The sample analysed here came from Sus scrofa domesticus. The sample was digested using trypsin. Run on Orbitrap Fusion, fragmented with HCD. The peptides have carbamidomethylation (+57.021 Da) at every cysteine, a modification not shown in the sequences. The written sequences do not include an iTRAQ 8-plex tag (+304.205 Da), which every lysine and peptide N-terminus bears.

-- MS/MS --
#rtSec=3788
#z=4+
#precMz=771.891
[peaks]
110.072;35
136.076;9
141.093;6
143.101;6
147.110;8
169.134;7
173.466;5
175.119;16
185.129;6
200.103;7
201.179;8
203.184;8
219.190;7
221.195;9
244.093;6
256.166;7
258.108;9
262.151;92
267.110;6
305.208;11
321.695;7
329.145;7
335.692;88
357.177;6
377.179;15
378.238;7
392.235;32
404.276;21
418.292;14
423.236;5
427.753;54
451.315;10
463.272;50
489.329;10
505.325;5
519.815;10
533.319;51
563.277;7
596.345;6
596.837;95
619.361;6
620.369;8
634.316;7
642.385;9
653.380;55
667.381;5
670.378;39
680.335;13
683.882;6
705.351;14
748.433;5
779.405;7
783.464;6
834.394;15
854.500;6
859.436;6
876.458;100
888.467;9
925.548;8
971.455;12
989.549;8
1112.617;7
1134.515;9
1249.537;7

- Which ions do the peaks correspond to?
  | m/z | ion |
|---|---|
| 175.119 | y1 |
| 262.151 | y2 |
| 377.179 | y3 |
| 563.277 | y5 |
| 634.316 | y6 |
| 705.351 | y7 |
| 834.394 | y8 |
| 971.455 | y9 |
| 1134.515 | y10 |
| 1249.537 | y11 |
| 404.276 | b1 |
| 533.319 | b2 |
| 670.378 | b3 |
| 335.692 | b3^2 |
| 783.464 | b4 |
| 392.235 | b4^2 |
| 854.500 | b5 |
| 427.753 | b5^2 |
| 925.548 | b6 |
| 463.272 | b6^2 |
| 519.815 | b7^2 |
| 619.361 | b9^2 |
| 683.882 | b10^2 |
| 505.325 | a2 |
| 642.385 | a3 |
| 185.129 | int(IA) |
| 200.103 | int(AQ) |
| 244.093 | int(NE) |
| 256.166 | int(IAA) |
| 258.108 | int(QE) |
| 267.110 | int(EH) |
| 329.145 | int(AQE) |
| 357.177 | int(ELN) |
| 110.072 | H immonium |
| 136.076 | Y immonium |

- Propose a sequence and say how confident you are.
    VEHIAALAQELNELDYHEAASVN(deam)SR (confidence 99%)